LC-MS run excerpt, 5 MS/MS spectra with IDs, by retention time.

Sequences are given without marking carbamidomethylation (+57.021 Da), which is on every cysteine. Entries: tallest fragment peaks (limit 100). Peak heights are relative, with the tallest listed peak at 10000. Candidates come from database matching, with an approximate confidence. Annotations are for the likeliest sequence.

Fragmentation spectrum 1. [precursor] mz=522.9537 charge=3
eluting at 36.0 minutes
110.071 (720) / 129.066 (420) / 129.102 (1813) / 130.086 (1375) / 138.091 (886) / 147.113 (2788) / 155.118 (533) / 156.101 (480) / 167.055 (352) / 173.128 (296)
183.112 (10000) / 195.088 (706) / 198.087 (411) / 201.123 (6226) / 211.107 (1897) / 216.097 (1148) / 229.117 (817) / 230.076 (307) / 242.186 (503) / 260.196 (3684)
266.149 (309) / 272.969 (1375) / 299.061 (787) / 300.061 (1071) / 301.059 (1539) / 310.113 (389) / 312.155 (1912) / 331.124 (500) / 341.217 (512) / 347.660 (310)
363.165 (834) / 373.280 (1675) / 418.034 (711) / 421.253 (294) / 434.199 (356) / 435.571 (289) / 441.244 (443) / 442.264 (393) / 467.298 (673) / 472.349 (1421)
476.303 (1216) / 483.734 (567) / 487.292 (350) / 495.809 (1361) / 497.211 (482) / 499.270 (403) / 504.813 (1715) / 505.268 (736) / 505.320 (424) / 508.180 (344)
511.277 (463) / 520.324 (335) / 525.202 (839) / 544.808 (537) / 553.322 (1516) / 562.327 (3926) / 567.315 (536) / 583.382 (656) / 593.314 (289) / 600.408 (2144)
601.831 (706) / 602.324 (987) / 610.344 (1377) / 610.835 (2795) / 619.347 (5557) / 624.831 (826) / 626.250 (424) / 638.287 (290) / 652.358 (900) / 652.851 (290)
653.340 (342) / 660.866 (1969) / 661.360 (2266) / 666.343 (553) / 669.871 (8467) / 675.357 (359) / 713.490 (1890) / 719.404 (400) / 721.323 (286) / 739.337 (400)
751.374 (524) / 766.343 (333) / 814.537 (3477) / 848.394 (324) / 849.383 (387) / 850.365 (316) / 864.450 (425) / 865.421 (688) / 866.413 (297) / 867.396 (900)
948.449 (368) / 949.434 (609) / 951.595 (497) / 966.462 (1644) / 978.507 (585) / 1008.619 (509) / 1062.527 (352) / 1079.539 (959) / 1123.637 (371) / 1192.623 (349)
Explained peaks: y1 = 147.113, y2 = 260.196, y3 = 373.280, y4 = 472.349, y5 = 600.408, y6 = 713.490, y7 = 814.537, y8 = 951.595, y8^2 = 476.303, y9 = 1008.619, y9^2 = 504.813, y10 = 1123.637, y10^2 = 562.327, y11^2 = 619.347, y12^2 = 669.871, y13^2 = 719.404, b2 = 229.117, y1-H2O = 129.102, y1-NH3 = 130.086, y2-H2O = 242.186, y5-NH3 = 583.382, y8-H2O^2 = 467.298, y9-H2O^2 = 495.809, y10-H2O^2 = 553.322, y11-H2O^2 = 610.344, y11-NH3^2 = 610.835, y12-H2O^2 = 660.866, y12-NH3^2 = 661.360, b2-H2O = 211.107, b3-H2O = 312.155, b9-H2O = 949.434, a2 = 201.123, int GH = 195.088, int TN-H2O = 198.087, int TN = 216.097, int ND = 230.076, int DGH = 310.113, int TND = 331.124, int IQV = 341.217, int TIQV = 442.264, imm(H) = 110.071
Candidates:
- EVTNDGHTIQVILK (0.99)
Modified residues: none

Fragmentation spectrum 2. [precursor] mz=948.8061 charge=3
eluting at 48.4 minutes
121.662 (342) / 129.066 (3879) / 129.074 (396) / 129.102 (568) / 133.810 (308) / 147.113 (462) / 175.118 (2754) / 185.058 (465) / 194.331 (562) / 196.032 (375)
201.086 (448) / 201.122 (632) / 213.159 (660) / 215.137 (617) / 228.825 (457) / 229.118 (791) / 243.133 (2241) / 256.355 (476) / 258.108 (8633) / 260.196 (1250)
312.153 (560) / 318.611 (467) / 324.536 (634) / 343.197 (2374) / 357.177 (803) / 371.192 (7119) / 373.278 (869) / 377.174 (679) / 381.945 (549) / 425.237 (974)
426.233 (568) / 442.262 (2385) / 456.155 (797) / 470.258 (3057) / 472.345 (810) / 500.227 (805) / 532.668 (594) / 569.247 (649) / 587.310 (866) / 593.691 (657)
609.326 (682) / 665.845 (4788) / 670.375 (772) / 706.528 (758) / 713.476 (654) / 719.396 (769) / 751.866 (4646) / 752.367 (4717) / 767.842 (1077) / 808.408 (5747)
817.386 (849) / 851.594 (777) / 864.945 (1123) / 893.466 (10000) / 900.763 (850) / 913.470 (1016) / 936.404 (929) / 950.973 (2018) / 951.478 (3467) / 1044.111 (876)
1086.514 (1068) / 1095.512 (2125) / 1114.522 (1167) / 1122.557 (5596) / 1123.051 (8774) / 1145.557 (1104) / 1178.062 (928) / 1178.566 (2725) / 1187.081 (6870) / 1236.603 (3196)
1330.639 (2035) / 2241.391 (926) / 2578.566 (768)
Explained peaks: y1 = 175.118, y3 = 377.174, y5 = 587.310, y8 = 913.470, y11^2 = 665.845, y13^2 = 751.866, y14^2 = 808.408, y15^2 = 864.945, y16^2 = 893.466, y17^2 = 950.973, b22^2 = 1178.062, int GAE = 258.108, int GAEL = 371.192, int QPLS = 426.233, y13^2 M+1 = 752.367, y17^2 M+1 = 951.478
Candidates:
- KGAELVEGCDGILGDNFRPTQPLSDR (0.90)
Modified residues: only the fixed ones

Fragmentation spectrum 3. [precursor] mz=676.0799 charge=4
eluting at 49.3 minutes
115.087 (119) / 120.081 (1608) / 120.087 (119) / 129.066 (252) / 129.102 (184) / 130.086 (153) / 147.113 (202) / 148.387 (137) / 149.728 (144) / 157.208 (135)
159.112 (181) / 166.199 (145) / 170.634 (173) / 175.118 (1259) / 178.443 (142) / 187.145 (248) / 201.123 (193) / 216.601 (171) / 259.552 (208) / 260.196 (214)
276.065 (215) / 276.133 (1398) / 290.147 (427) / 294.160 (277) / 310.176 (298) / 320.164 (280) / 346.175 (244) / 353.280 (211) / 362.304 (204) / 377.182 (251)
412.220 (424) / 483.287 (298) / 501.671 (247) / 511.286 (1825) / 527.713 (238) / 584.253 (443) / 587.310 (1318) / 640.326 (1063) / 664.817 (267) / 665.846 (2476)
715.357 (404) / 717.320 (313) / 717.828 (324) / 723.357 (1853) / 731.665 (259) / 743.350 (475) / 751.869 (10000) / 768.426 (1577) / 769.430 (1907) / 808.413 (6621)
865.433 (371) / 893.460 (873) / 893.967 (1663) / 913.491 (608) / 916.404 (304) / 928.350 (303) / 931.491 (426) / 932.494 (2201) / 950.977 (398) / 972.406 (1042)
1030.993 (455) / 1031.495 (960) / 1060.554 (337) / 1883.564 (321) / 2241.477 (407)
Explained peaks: y1 = 175.118, y2 = 290.147, y3 = 377.182, y5 = 587.310, y5^2 = 294.160, y11^2 = 665.846, y12^2 = 723.357, y13^2 = 751.869, y14^2 = 808.413, y16^2 = 893.460, y17^2 = 950.977, y18^2 = 1030.993, y13-NH3^2 = 743.350, int LS = 201.123, int CD = 276.065, imm(F) = 120.081, y16^2 M+1 = 893.967, y18^2 M+1 = 1031.495
Candidates:
- [Acetyl]-AELVEGCDGILGDNFRPTQPLSDR (0.99)
Modified residues: acetylation on the N-terminus

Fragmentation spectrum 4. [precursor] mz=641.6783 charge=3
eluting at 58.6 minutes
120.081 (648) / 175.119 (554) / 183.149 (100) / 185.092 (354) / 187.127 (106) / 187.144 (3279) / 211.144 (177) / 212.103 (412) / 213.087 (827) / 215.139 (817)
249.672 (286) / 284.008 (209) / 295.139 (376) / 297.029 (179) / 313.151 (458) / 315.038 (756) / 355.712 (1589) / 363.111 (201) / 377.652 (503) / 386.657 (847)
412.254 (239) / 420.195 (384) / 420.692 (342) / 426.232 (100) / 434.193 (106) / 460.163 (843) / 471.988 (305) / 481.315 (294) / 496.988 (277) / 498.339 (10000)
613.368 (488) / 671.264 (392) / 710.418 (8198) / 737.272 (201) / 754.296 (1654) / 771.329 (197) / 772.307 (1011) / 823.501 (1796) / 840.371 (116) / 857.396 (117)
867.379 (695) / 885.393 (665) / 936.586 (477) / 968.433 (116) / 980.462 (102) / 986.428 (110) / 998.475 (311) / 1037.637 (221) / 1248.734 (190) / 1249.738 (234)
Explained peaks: y1 = 175.119, y4 = 498.339, y4^2 = 249.672, y5 = 613.368, y6 = 710.418, y6^2 = 355.712, y7 = 823.501, y7^2 = 412.254, y8 = 936.586, y9 = 1037.637, y11 = 1248.734, y4-NH3 = 481.315, int LP-CO = 183.149, int PD-CO = 185.092, int TL-CO = 187.144, int LP = 211.144, int NP = 212.103, int PD = 213.087, int TL = 215.139, int PNT-H2O = 295.139, int PNT = 313.151, int PNTL = 426.232, imm(F) = 120.081, y11 M+1 = 1249.738
Candidates:
- [Carbamyl]-IPCFNPNTLLPDPLLR (0.99)
Modified residues: carbamylation on the N-terminus

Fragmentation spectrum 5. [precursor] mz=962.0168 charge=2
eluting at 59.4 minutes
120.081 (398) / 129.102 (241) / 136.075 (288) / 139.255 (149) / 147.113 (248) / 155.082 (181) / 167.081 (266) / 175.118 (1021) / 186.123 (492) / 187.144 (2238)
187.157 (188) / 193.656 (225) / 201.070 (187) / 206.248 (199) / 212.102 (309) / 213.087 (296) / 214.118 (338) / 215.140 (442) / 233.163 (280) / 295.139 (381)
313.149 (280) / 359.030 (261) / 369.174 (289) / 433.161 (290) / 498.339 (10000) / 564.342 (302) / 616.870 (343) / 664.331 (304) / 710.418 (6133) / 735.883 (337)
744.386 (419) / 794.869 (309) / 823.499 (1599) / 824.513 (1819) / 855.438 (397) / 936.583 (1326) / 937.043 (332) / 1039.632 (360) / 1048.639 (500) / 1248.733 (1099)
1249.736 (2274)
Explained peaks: y1 = 175.118, y4 = 498.339, y6 = 710.418, y7 = 823.499, y8 = 936.583, y11 = 1248.733, a1 = 129.102, int TL-CO = 187.144, int NP = 212.102, int PD = 213.087, int TL = 215.140, int PNT-H2O = 295.139, int PNT = 313.149, imm(F) = 120.081
Candidates:
- [Carbamyl]-IPCFNPNTLLPDPLLR (0.90)
Modified residues: carbamylation on the N-terminus

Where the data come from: The analysed material came from Homo sapiens. Fragmentation mode: HCD.